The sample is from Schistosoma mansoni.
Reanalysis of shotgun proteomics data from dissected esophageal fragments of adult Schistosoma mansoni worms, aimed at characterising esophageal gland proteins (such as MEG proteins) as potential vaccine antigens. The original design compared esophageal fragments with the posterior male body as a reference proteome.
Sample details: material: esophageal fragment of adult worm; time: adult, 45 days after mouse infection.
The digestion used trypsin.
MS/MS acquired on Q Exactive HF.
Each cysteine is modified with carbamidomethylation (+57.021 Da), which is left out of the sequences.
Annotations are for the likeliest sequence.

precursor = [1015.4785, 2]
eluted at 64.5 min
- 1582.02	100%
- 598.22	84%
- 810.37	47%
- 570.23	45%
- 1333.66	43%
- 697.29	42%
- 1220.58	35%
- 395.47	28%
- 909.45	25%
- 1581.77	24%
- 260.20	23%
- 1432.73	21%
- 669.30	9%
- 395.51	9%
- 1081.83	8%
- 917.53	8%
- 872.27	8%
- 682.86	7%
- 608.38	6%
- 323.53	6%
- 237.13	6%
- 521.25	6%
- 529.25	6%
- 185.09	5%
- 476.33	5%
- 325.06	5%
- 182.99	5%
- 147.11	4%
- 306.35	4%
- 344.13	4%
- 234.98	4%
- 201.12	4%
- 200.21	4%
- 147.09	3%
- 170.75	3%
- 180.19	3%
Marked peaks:
ion	m/z
y1	147.11
internal-HV	237.13
y2	260.20
a5	570.23
b5	598.22
a6	669.30
b6	697.29
b7	810.37
b8	909.45
y10	1220.58
y11	1333.66
y12	1432.73
Putative IDs:
- [-17.0265]-QADYHVLVQCETLDDLK	good, 90%
Chemical formula: C88H136N22O31S | Theoretical neutral mass: 2028.9463 Da | Mass error: -1.9 ppm | Bond coverage: 6 of 16 | Neutral mass: 2028.942 Da